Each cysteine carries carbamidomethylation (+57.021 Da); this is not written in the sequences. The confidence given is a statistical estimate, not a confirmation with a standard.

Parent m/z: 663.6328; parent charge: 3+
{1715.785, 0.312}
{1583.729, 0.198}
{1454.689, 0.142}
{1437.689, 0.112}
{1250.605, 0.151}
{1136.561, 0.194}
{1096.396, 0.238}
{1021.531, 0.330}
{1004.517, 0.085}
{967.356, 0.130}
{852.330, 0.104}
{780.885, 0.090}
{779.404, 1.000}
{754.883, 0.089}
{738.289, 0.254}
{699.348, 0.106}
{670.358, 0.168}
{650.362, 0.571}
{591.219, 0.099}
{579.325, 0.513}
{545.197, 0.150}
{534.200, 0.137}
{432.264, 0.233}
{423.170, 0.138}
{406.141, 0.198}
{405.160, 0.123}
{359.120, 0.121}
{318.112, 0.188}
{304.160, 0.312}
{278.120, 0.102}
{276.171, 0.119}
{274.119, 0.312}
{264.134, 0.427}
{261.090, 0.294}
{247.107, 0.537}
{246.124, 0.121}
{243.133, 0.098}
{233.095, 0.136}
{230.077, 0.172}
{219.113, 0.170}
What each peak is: 304.160 [y2]; 432.264 [y3]; 579.325 [y4]; 650.362 [y5]; 779.404 [y6]; 1021.531 [y8]; 1136.561 [y9]; 1250.605 [y10]; 699.348 [y11^2]; 1454.689 [y12]; 1583.729 [y13]; 406.141 [b3]; 1004.517 [y8-NH3]; 247.107 [a2]; 219.113 [int. AF]; 230.077 [int. ND]; 233.095 [int. ME-CO]; 243.133 [int. EL]; 261.090 [int. ME]; 276.171 [int. FK]; 318.112 [int. MEG]; 359.120 [int. NDE]
First choice: (-17.03)-QYMEGFNDELEAFKER 99%
Modified residues: cyclisation to pyroglutamate on the N-terminus | Molecular formula: C88H125N21O30S | Calculated monoisotopic mass: 1987.8622 Da | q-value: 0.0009 | Source protein: Hsp90 co-chaperone Cdc37 (CDC37, Q16543) | Protein positions: 247-262

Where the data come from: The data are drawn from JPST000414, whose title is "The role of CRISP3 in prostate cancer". This sample is of Homo sapiens origin. Recorded for this sample: strain: PC3; material: cells; time: 4 hours; extract: whole cell protein. Digestion: trypsin. Instrument = Q Exactive Plus.